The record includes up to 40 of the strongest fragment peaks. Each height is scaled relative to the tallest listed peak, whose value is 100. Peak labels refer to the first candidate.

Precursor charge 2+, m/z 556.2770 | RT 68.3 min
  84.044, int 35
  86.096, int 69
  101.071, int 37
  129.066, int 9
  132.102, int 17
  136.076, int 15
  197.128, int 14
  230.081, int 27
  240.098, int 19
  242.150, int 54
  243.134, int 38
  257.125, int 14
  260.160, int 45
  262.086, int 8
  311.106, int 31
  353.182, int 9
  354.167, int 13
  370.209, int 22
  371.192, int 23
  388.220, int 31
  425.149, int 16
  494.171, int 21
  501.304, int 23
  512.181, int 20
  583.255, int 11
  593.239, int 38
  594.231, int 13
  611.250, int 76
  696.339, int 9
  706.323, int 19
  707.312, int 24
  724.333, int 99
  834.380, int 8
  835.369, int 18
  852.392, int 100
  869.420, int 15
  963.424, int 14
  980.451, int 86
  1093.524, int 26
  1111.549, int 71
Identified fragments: 852.392 b7; 724.333 b6; 980.451 b8; 611.250 b5; 1111.549 precursor; 86.096 immonium L/I; 242.150 y2-H2O; 260.160 y2; 593.239 b5-H2O; 243.134 y2-NH3; 101.071 immonium Q; 84.044 immonium Q-NH3; 311.106 b2; 388.220 y3; 707.312 b6-NH3; 371.192 y3-NH3; 501.304 y4; 370.209 y3-H2O; 494.171 b4-H2O; 512.181 b4; 706.323 b6-H2O; 835.369 b7-NH3; 132.102 y1; 425.149 b3; 136.076 immonium Y; 257.125 internal QQ; 963.424 b8-NH3; 583.255 a5; 696.339 a6; 262.086 internal M[Oxidation]N; 834.380 b7-H2O
Hits:
* YM[Oxidation]NSVIQQL: 0.99
Chemical formula: C48H78N12O16S
Monoisotopic mass: 1110.5379 Da
Precursor mass error: +1.3 ppm
Share of listed intensity explained: 88%
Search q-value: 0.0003
Measured neutral mass: 1110.539 Da
Order not fixed by the main ion series: Y1-M2

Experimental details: Biological source: Homo sapiens. Experimental condition: run type: fraction series; strain: SK-N-MC expressing HLA-A*02:01; material: cells; health: Ewing sarcoma; treatment: untreated; extract: HLA class I peptides (bb7.2 immunoprecipitation); fraction: 3. Keep in mind that nobody digested this sample with a protease before measuring it. Data were collected on Orbitrap Fusion.